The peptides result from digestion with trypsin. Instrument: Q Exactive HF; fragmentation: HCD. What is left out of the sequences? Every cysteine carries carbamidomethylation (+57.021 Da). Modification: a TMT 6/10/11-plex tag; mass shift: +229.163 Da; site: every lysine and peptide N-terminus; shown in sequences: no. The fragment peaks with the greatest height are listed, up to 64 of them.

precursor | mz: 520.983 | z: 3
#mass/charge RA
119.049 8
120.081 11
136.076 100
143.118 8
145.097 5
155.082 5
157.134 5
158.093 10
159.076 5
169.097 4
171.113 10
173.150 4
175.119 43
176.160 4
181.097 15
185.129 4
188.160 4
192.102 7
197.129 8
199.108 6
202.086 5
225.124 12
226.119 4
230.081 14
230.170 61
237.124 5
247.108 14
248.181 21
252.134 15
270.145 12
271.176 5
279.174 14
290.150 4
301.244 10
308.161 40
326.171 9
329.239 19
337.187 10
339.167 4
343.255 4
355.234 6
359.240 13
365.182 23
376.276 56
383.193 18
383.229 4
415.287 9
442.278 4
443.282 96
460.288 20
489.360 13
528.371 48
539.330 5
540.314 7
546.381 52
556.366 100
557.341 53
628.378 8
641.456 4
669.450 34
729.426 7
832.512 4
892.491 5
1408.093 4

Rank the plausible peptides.
VNILYTAPTAIR (99%)

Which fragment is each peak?
136.076 Y immonium, 157.134 int(AI-CO), 158.093 y1-NH3+, 169.097 int(AP), 171.113 int(PT-CO), 175.119 y1+, 181.097 int(PT-H2O), 185.129 int(AI), 199.108 int(PT), 230.170 tag ion, 252.134 int(TAP-H2O), 270.145 int(TAP), 271.176 y2-NH3+, 279.174 y5++, 301.244 a1+, 329.239 b1+, 359.240 y3+, 383.229 int(PTAI), 415.287 a2+, 442.278 y4-H2O+, 443.282 b2+, 460.288 y4+, 528.371 a3+, 540.314 y5-NH3+, 556.366 b3+, 557.341 y5+, 628.378 y6+, 641.456 a4+, 669.450 b4+, 729.426 y7+, 832.512 b5+, 892.491 y8+

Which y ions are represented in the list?
y1, y3, y4, y5, y6, y7 and y8.

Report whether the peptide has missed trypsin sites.
Count: 0.

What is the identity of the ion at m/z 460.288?
Ion: y4+. m/z: 460.288. Corresponds to the last 4 residues (TAIR), charge 1+.